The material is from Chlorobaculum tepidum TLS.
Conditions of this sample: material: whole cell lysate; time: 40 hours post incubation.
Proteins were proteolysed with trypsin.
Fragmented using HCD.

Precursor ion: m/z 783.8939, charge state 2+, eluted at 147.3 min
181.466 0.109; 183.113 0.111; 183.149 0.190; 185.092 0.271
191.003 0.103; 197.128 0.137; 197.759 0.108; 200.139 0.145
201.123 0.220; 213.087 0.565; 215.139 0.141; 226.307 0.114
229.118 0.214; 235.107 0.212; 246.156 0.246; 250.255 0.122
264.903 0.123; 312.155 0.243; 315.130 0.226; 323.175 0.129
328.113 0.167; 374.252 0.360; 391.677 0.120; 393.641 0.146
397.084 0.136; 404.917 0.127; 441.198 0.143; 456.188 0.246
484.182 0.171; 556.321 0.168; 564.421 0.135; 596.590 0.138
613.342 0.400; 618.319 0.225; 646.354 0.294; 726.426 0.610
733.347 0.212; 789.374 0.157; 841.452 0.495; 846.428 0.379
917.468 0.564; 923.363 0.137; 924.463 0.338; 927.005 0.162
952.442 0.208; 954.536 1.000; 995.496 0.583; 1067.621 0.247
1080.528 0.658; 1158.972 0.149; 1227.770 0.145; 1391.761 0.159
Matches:
1) IDETLAFMGLTEAR | 0.90
PTMs: none
Formula: C68H111N17O23S
Calculated mass: 1565.7759 Da
Intensity explained: 16%
Bonds covered: 5 of 13
From protein: ABC-type drug export system, ATP-binding protein (CT0184, Q8KFY6)
Protein positions: 121-134
Measured neutral mass: 1565.773 Da
Assigned peaks: {"201.123": "a2", "229.118": "b2", "246.156": "y2", "441.198": "b4-H2O", "646.354": "y6", "924.463": "y8", "995.496": "y9"}
Likely interfering peptide: QADWIIDLGPGAGVR/2 at m/z 784.41, with b3 315.130, y6 556.321, y7 613.342, y8 726.426, y9 841.452, y10 954.536, y11 1067.621